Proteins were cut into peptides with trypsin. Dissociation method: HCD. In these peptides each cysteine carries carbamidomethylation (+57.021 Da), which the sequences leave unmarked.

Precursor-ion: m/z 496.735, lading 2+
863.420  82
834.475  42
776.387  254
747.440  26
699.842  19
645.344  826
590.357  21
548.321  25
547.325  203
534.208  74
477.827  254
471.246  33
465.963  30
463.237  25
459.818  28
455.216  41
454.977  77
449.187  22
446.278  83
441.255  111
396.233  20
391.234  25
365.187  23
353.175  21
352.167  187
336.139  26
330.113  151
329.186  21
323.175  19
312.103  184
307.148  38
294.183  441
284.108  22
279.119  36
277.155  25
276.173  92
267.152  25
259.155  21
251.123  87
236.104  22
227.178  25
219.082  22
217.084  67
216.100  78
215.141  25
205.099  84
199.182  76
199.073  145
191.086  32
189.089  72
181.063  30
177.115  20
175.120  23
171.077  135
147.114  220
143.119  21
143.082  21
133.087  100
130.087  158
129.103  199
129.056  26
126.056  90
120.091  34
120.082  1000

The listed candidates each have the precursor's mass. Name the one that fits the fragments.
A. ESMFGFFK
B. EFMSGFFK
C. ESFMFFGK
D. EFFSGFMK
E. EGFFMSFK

Choice A (ESMFGFFK). Count of matched b and y ions: 8 for A, 4 for B, 4 for C, 2 for D and 3 for E.

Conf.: very high, 99%
Ions assigned: imm F at 120.082, y5 at 645.344, y2 at 294.183, y6 at 776.387, y1 at 147.114, y1-H2O at 129.103, int FGF at 352.167, y1-NH3 at 130.087, b3-H2O at 330.113, b2-H2O at 199.073, y3 at 441.255, y2-H2O at 276.173, int MF-CO at 251.123, int FG at 205.099, y7 at 863.420, b5-H2O at 534.208, a2 at 189.089, b2 at 217.084, int MF at 279.119, int SM-CO at 191.086, int MFG at 336.139, y2-NH3 at 277.155, int SM at 219.082, y5 2+ at 323.175